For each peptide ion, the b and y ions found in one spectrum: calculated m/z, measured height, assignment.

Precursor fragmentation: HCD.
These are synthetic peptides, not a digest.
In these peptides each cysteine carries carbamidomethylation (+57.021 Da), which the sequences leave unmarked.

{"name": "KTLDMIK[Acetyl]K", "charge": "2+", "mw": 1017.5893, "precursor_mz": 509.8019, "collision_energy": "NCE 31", "ms2": [[147.11,21,"y1"],[230.15,9,"b2"],[317.22,68,"y2"],[343.23,4,"b3"],[430.30,15,"y3"],[458.26,9,"b4"],[561.34,30,"y4"],[589.30,6,"b5"],[676.37,38,"y5"],[702.39,15,"b6"],[789.45,73,"y6"],[872.49,24,"b7"],[890.50,100,"y7"]]}

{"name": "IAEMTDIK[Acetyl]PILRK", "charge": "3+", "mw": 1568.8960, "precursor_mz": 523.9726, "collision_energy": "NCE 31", "ms2": [[147.11,2,"y1"],[185.13,25,"b2"],[303.21,4,"y2"],[313.72,5,"y5^2+"],[314.17,7,"b3"],[398.77,6,"y6^2+"],[416.30,5,"y3"],[455.32,9,"y7^2+"],[512.83,7,"y8^2+"],[529.38,4,"y4"],[563.35,24,"y9^2+"],[626.43,100,"y5"],[628.87,24,"y10^2+"],[661.29,9,"b6"],[693.39,31,"y11^2+"],[728.91,49,"y12^2+"],[774.37,2,"b7"],[796.54,34,"y6"],[909.62,13,"y7"],[1024.65,15,"y8"],[1125.70,14,"y9"],[1256.74,3,"y10"]]}

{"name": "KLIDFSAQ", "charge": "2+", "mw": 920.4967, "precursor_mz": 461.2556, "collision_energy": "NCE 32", "ms2": [[147.08,100,"y1"],[218.11,22,"y2"],[242.19,5,"b2"],[305.15,3,"y3"],[355.27,15,"b3"],[470.30,15,"b4"],[617.37,11,"b5"],[704.40,16,"b6"],[775.43,20,"b7"]]}

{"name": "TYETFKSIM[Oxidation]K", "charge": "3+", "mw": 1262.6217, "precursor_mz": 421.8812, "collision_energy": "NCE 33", "ms2": [[147.11,55,"y1"],[265.12,100,"b2"],[294.15,47,"y2"],[311.68,5,"y5^2+"],[385.22,14,"y6^2+"],[394.16,15,"b3"],[407.23,15,"y3"],[435.74,27,"y7^2+"],[494.26,59,"y4"],[500.26,20,"y8^2+"],[581.79,14,"y9^2+"],[622.36,38,"y5"],[769.43,22,"y6"],[870.48,22,"y7"],[999.52,6,"y8"]]}

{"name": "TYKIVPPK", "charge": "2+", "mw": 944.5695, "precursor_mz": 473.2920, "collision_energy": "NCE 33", "ms2": [[147.11,28,"y1"],[244.17,30,"y2"],[265.12,4,"b2"],[341.22,100,"y3"],[351.71,3,"b6^2+"],[393.21,4,"b3"],[422.77,5,"y7^2+"],[440.29,21,"y4"],[506.30,13,"b4"],[553.37,10,"y5"],[605.37,17,"b5"],[681.47,29,"y6"],[702.42,6,"b6"],[799.47,2,"b7"],[844.53,2,"y7"]]}